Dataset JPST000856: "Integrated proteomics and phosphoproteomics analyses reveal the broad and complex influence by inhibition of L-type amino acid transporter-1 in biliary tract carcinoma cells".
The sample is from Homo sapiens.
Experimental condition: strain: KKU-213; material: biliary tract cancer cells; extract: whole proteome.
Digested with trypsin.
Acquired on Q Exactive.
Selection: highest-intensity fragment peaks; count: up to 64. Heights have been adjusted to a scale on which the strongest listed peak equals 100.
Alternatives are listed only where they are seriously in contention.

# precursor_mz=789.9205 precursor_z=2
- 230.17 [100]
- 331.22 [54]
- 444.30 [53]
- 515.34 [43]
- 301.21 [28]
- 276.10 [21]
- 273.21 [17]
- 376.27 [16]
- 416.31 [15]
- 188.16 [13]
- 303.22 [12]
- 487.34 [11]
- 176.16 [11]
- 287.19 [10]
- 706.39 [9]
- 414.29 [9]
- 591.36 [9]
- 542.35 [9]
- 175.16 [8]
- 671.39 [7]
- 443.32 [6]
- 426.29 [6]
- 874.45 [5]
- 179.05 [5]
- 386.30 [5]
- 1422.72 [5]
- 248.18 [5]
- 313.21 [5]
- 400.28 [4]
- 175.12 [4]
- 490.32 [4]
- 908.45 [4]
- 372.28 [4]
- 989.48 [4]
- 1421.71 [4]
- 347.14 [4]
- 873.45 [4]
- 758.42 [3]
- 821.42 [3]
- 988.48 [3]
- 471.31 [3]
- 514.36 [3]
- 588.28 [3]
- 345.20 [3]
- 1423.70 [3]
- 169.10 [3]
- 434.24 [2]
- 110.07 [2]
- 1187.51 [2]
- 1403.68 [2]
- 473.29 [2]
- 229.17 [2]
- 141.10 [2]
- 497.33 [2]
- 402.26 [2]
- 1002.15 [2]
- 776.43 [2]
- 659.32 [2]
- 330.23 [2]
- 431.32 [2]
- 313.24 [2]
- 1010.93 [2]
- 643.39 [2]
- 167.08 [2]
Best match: (tmt)-AIQESN(deam)DTNK(tmt) (99%)
Mods: a TMT 6/10/11-plex tag on the N-terminus, deamidation on N6 and a TMT 6/10/11-plex tag on K10
Molecular formula: C60[13C]8H113N15[15N]2O25
Theoretical neutral mass: 1577.8303 Da
Precursor error: -2.4 ppm
Explained intensity: 40%
Measured neutral mass: 1577.826 Da
Peak identities: 230.17 (tag ion) | 273.21 (a1) | 301.21 (b1) | 376.27 (y1) | 386.30 (a2) | 414.29 (b2) | 473.29 (y2-NH3) | 490.32 (y2) | 514.36 (a3) | 542.35 (b3) | 591.36 (y3) | 643.39 (a4) | 671.39 (b4) | 706.39 (y4) | 758.42 (b5) | 821.42 (y5) | 873.45 (b6) | 908.45 (y6) | 988.48 (b7)